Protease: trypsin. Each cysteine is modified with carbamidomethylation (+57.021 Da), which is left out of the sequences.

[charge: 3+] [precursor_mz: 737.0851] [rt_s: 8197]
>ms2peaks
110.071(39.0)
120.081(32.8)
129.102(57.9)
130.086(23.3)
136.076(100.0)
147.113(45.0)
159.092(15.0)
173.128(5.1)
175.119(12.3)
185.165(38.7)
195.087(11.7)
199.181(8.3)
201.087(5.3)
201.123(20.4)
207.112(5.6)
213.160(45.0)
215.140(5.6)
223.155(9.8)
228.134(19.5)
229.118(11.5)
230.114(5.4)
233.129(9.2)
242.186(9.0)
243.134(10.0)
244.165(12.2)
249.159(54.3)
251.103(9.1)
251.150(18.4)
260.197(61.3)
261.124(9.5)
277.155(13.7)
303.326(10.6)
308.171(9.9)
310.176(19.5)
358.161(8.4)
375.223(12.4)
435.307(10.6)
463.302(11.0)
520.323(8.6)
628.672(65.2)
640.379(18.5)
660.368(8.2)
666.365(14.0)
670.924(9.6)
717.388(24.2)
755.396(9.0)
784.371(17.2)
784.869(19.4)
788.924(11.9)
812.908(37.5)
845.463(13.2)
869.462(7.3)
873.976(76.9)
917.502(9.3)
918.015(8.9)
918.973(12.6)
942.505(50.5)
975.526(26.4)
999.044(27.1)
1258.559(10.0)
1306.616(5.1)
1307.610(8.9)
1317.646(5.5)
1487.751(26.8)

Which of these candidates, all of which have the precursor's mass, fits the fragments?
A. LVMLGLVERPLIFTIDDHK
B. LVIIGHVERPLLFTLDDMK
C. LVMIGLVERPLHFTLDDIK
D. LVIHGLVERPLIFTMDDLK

Candidate D: LVIHGLVERPLIFTMDDLK. For the b and y ions, the match counts are 3 for A, 6 for B, 7 for C and 14 for D.

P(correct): 0.99
Marked peaks:
110.071: Imm-H
120.081: Imm-F
129.102: y1-H2O
130.086: y1-NH3
147.113: y1
185.165: a2
195.087: internal-HG
201.123: internal-VE-CO
213.160: b2
223.155: internal-IH-CO
229.118: internal-VE
242.186: y2-H2O
251.150: internal-IH
260.197: y2
308.171: internal-IHG
375.223: y3
435.307: a4
463.302: b4
520.323: b5
628.672: y16 3+
666.365: y17 3+
670.924: b12 2+
788.924: y13 2+
845.463: y14 2+
873.976: y15 2+
918.015: b16 2+
942.505: y16 2+
975.526: b17 2+
999.044: y17 2+